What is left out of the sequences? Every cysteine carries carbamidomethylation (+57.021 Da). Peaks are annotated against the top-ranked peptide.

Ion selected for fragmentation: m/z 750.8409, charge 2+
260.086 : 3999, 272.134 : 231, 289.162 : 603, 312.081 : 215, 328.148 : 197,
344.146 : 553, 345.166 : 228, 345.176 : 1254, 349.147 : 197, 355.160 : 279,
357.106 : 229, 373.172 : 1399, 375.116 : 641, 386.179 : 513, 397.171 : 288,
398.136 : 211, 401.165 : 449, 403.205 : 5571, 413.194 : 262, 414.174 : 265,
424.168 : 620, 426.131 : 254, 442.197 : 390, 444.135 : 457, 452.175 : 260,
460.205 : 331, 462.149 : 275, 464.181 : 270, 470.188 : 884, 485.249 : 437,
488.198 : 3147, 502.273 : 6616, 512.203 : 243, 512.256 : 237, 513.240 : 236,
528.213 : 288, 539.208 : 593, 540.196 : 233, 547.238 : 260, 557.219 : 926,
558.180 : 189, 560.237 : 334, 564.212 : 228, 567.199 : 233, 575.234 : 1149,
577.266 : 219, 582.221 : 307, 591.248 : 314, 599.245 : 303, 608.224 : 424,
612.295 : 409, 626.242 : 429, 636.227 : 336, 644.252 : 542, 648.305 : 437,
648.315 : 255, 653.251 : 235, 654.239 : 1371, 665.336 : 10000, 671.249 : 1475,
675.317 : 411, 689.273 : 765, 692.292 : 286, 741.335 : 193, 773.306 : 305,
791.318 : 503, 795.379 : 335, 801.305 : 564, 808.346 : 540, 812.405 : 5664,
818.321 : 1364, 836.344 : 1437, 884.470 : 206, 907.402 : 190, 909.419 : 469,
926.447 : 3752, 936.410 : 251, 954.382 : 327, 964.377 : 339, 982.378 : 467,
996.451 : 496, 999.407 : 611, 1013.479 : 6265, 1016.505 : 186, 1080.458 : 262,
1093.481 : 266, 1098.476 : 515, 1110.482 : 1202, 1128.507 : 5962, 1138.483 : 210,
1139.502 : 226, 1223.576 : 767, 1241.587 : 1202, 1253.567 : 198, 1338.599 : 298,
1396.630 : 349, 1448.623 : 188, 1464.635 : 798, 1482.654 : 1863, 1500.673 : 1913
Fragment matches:
m/z 260.086: b3
m/z 272.134: y2-NH3
m/z 289.162: y2
m/z 344.146: internal DLD
m/z 345.176: a4
m/z 355.160: b4-H2O
m/z 373.172: b4
m/z 386.179: y3-NH3
m/z 401.165: internal GDLD
m/z 403.205: y3
m/z 460.205: a5
m/z 470.188: b5-H2O
m/z 485.249: y4-NH3
m/z 488.198: b5
m/z 502.273: y4
m/z 547.238: a6
m/z 557.219: b6-H2O
m/z 575.234: b6
m/z 612.295: y10-H2O²⁺
m/z 648.315: y5-NH3
m/z 665.336: y5
m/z 689.273: b7
m/z 795.379: y6-NH3
m/z 808.346: a8
m/z 812.405: y6
m/z 836.344: b8
m/z 909.419: y7-NH3
m/z 926.447: y7
m/z 982.378: b9-NH3
m/z 996.451: y8-NH3
m/z 999.407: b9
m/z 1013.479: y8
m/z 1080.458: b10-H2O
m/z 1098.476: b10
m/z 1128.507: y9
m/z 1223.576: y10-H2O
m/z 1241.587: y10
m/z 1338.599: y11-H2O
m/z 1500.673: prec
Match: SGDLDSNFYVNNR (confidence 0.99)
PTMs: none; Formula: C63H93N19O24; Monoisotopic mass: 1499.6641 Da; Mass error: +2.1 ppm; Intensity explained: 74%; Observed mass: 1499.667 Da; Order not shown by the fragments: S1-D3, N12-R13

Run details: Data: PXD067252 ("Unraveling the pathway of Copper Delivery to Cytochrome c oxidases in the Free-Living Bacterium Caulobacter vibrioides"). Sample origin: Caulobacter vibrioides NA1000. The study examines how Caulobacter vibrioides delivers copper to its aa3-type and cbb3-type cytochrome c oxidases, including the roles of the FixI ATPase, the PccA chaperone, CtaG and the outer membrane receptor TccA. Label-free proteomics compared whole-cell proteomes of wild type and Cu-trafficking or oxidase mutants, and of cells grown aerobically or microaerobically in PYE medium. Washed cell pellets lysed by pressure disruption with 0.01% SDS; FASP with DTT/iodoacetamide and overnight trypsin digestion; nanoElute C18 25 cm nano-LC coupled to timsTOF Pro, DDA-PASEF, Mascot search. Experimental condition: strain: NA1000; material: whole cells. Digestion of the proteins employed trypsin. Spectra from timsTOF Pro.